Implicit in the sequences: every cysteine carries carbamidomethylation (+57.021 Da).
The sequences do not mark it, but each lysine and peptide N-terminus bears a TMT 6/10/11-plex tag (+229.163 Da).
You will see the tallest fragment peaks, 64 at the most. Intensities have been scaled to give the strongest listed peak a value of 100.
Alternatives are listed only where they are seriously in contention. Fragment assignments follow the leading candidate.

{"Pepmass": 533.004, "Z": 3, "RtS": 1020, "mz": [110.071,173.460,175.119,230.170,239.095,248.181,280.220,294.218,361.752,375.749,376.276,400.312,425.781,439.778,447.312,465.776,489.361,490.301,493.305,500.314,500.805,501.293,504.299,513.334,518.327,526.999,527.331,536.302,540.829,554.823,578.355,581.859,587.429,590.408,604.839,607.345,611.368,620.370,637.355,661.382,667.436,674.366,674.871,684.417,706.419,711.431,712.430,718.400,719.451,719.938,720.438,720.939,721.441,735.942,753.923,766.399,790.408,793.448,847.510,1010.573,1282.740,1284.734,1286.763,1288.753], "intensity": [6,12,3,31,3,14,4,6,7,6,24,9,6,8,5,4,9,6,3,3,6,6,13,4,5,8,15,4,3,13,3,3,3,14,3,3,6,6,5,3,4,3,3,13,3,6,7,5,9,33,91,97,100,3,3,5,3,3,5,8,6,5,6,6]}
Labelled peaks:
230.170,cleaved tag
294.218,b1++
375.749,b2++
376.276,y1+
439.778,b3++
489.361,y2+
504.299,b4++
526.999,prec-H2O+++
527.331,prec-NH3+++
554.823,b5++
587.429,b1+
590.408,y3+
611.368,b6++
719.451,y4+
847.510,y5+
1010.573,y6+
Sequence: KYQETLK
Confidence: very high, 99%
Other contenders: -
Modifications: only the fixed ones
Molecular formula: C65[13C]12H128N13[15N]3O19
Bond coverage: 6 of 6
Measured neutral mass: 1595.990 Da
Order taken from the database: none

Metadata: Sample source (organism): Homo sapiens. Proteins were digested with trypsin. Instrument and fragmentation method: Orbitrap Fusion, HCD.